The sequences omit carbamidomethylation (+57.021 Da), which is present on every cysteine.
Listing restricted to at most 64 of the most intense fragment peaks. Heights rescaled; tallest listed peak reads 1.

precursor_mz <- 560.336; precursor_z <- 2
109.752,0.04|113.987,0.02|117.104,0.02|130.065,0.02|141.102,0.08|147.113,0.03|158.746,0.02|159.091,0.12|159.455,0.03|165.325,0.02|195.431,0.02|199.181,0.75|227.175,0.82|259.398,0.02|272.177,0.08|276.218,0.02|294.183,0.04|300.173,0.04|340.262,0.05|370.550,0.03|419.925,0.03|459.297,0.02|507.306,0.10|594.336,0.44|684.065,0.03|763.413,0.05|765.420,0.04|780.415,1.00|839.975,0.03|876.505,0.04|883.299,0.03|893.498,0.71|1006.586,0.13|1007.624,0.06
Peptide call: ILIWSGRFK
Estimated confidence: secure
Modified residues: none
Elemental formula: C55H86N14O11
Calculated monoisotopic mass: 1118.6600 Da
Matched intensity: 86%
Protein match: Protein FAM162A (FAM162A, Q96A26)
Location: 70-78
Taxon: Homo sapiens
Measured neutral mass: 1118.657 Da
Order not fixed by the main ion series: G6-R7
Peak identities: 147.113 -> y1, 159.091 -> Imm-W, 199.181 -> a2, 227.175 -> b2, 272.177 -> int IW-28, 294.183 -> y2, 300.173 -> int IW, 340.262 -> b3, 507.306 -> y4, 594.336 -> y5, 780.415 -> y6, 893.498 -> y7, 1006.586 -> y8

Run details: Sample species: Homo sapiens. Enzyme used for proteolysis: trypsin. Fragmentation method: HCD.